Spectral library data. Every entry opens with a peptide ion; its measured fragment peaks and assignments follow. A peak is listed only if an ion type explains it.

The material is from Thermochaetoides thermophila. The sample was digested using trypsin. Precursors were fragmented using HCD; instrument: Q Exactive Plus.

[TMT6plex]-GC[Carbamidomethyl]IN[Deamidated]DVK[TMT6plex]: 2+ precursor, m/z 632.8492
230.169 <517> [whole tag];
287.191 <95> [b1];
376.275 <385> [y1];
419.226 <61> [a2];
447.221 <142> [b2];
475.343 <726> [y2];
532.311 <65> [a3];
560.304 <91> [b3];
590.370 <364> [y3];
623.844 <87> [parent-H2O(2+)];
675.332 <448> [b4];
705.396 <171> [y4];
790.358 <999> [b5];
818.481 <100> [y5];
861.431 <25> [a6];
889.426 <202> [b6];
978.514 <82> [y6]
Confidence in the match: secure

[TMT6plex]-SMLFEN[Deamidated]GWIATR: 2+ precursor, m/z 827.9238
120.080 <95> [F immonium];
158.092 <40> [y1-NH3];
159.091 <134> [W immonium];
175.118 <189> [y1];
230.169 <316> [whole tag];
259.140 <53> [y2-NH3];
276.165 <23> [y2];
289.207 <36> [a1];
317.201 <140> [b1];
330.175 <58> [y3-NH3];
347.203 <42> [y3];
420.247 <57> [a2];
448.241 <178> [b2];
460.286 <30> [y4];
533.332 <61> [a3];
561.326 <182> [b3];
646.365 <26> [y5];
680.399 <36> [a4];
685.378 <22> [y6-H2O];
703.387 <999> [y6];
708.395 <140> [b4];
800.402 <74> [y7-H2O];
801.388 <50> [y7-NH3];
809.444 <30> [a5];
818.414 <215> [y7];
837.436 <182> [b5];
934.454 <22> [b6-H2O];
947.459 <89> [y8];
952.461 <545> [b6];
1009.485 <168> [b7];
1094.523 <127> [y9];
1167.570 <41> [a8];
1177.554 <21> [b8-H2O];
1195.562 <120> [b8];
1207.609 <80> [y10];
1308.653 <46> [b9];
1338.648 <76> [y11];
1379.677 <42> [b10]
Confidence in the match: secure